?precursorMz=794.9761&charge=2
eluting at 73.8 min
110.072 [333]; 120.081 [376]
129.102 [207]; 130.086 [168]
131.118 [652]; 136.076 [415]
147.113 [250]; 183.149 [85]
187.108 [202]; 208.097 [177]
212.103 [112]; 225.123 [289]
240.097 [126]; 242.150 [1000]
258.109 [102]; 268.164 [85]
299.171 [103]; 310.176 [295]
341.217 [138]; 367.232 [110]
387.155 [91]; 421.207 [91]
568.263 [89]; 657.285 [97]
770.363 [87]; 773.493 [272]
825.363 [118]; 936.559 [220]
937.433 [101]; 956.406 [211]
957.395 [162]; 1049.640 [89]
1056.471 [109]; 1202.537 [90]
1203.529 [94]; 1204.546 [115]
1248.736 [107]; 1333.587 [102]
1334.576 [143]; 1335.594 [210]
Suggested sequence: LQVAQLYPVAVFIK
Assignment confidence: good
PTMs: none | Molecular formula: C78H125N17O18 | Theoretical neutral mass: 1587.9389 Da | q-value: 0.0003 | Protein's organism: Drosophila melanogaster
Marked peaks: 120.081: Imm-F | 129.102: y1-H2O | 130.086: y1-NH3 | 136.076: Imm-Y | 147.113: y1 | 225.123: b2-NH3 | 242.150: b2 | 268.164: PVA internal | 299.171: QVA internal | 341.217: b3 | 367.232: PVAV internal | 773.493: y7 | 936.559: y8 | 1049.640: y9 | 1248.736: y11

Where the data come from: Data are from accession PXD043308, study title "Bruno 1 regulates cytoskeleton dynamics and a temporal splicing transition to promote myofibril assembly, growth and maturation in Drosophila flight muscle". The biological source of the sample is Drosophila melanogaster. The sample: material: flight muscle. Cleaved with trypsin. For these measurements the instrument was Q Exactive HF and fragmentation was done by HCD.